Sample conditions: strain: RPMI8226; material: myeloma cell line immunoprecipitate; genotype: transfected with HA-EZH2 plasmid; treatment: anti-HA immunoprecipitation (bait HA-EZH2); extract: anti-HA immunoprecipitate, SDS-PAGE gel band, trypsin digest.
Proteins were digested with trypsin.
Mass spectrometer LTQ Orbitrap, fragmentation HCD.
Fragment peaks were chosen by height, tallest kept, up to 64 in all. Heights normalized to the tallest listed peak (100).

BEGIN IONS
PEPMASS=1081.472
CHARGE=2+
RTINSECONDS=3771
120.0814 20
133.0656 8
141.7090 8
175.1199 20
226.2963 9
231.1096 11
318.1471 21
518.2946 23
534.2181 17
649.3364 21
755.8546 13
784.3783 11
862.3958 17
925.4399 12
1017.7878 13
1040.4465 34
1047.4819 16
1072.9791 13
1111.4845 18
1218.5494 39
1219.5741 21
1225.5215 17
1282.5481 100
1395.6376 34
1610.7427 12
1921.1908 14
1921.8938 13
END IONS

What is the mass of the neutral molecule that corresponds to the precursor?
2160.929 Da, found by subtracting 1.00728 from the m/z and multiplying the difference by 2.

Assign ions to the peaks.
immonium F at 120.0814, y1 at 175.1199, b3-H2O at 318.1471, y4 at 518.2946, b5-H2O at 534.2181, y5 at 649.3364, b8-H2O at 862.3958, y8 at 1040.4465, y9-CH4SO at 1047.4819, parent-NH3^2 at 1072.9791, y9 at 1111.4845, y11-CH4SO at 1218.5494, y10 at 1225.5215, y11 at 1282.5481, y12 at 1395.6376, y14 at 1610.7427

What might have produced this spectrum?
STFTDSQLGNADM[Oxidation]EMTLER
Confidence: 95%
Close rivals: n/a